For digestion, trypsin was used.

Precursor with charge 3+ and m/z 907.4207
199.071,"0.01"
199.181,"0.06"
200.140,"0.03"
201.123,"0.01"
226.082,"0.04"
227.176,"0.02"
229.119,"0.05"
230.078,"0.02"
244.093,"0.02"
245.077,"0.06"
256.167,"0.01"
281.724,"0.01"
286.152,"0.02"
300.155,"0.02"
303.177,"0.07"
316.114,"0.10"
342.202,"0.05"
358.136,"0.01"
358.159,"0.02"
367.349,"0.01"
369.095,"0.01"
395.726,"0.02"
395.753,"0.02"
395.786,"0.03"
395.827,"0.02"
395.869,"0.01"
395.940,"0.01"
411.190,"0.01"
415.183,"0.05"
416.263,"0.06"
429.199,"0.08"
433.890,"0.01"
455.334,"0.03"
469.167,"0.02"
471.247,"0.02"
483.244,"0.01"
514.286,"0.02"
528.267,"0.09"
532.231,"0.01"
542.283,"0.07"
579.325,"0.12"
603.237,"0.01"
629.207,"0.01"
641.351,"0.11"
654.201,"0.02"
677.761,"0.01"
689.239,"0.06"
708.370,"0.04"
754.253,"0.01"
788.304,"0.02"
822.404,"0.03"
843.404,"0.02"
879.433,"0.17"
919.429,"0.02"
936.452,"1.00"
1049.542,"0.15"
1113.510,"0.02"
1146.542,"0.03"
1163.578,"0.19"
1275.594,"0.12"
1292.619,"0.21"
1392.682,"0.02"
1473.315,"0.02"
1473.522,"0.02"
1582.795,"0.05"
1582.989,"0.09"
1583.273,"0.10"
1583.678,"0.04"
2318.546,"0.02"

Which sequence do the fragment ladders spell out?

The precursor ion (m/z 907.4207, charge 3+) has a neutral mass of 2719.240 Da.

y-ion ladder, read starting at the C-terminus, from H2O plus a proton (19.018):
y2 303.177: +284.159 = a gap (could be Q + R, in either order)
y3 416.263: +113.086 = L/I
y4 579.325: +163.062 = Y
y5 708.370: +129.045 = E
y6 822.404: +114.034 = N
y7 879.433: +57.029 = G
y8 936.452: +57.019 = G
y9 1049.542: +113.090 = L/I
y10 1163.578: +114.036 = N
y11 1292.619: +129.041 = E
Going from the last y ion to the whole peptide (MH+): 1427.63 = a gap that this step does not resolve

b series | from N-terminus | start H+ (1.007):
b2 227.176: +226.169 = tentatively L/I + L/I
b3 342.202: +115.026 = D
b4 471.247: +129.045 = E
b5 542.283: +71.036 = A
b6 641.351: +99.068 = V
b8 843.404: +202.053 = a gap (could be D + S, in either order)

Given the precursor mass, the b ion at 843.404 and the y ion at 1292.619 break bonds that are 585.23 apart: a gap that this step does not resolve

The steps fix [226.169]DEAV[202.053][585.23]ENLGGNEYL[284.159], where a mass stands for residues that they leave open. Mass does not tell L from I, so L stands for either.

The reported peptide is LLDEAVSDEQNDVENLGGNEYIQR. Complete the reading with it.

226.169: LL, 226.168 by calculation
202.053: SD, 202.059 by calculation
585.23: EQNDV, 585.239 by calculation
284.159: QR, 284.160 by calculation
The peptide's calculated mass is 2719.257 Da.

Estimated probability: 90%
Fragment ions: 303.177 y2; 416.263 y3; 579.325 y4; 708.370 y5; 822.404 y6; 879.433 y7; 936.452 y8; 1049.542 y9; 1163.578 y10; 1292.619 y11; 227.176 b2; 342.202 b3; 471.247 b4; 542.283 b5; 641.351 b6; 843.404 b8; 286.152 y2-NH3; 919.429 y8-NH3; 1146.542 y10-NH3; 1275.594 y11-NH3; 199.181 a2; 514.286 a5; 201.123 int(LD-CO); 226.082 int(EN-H2O); 229.119 int(LD); 230.078 int(ND); 244.093 int(EN); 245.077 int(DE); 300.155 int(EAV); 316.114 int(DEA); 358.136 int(QND); 358.159 int(LDE); 415.183 int(DEAV); 429.199 int(LDEA)